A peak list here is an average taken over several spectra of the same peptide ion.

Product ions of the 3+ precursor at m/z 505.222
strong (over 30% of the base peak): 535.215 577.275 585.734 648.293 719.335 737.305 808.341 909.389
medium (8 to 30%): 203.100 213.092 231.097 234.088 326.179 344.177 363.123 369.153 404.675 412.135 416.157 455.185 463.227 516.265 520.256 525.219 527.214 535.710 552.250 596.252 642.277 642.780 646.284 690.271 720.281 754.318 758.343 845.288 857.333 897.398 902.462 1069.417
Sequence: TEITC[+57.0215]TAC[+57.0215]GGHLGH
Reliability: near certain
Formula: C60H96N20O22S2; Intensity explained: 62%; Backbone bonds with an ion: 10 of 13
Fragment assignments: 213.092 y2 | 326.179 y3 | 520.256 y5 | 577.275 y6 | 737.305 y7 | 369.153 y7++ | 808.341 y8 | 404.675 y8++ | 909.389 y9 | 1069.417 y10 | 535.215 y10++ | 585.734 y11++ | 642.277 y12++ | 231.097 b2 | 344.177 b3 | 203.100 a2 | 363.123 int TC[+57.0215]T | 412.135 int C[+57.0215]GGH | 535.710 y10++ isotope | 642.780 y12++ isotope

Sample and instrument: Sample: Zea mays. Fragmentation | CID.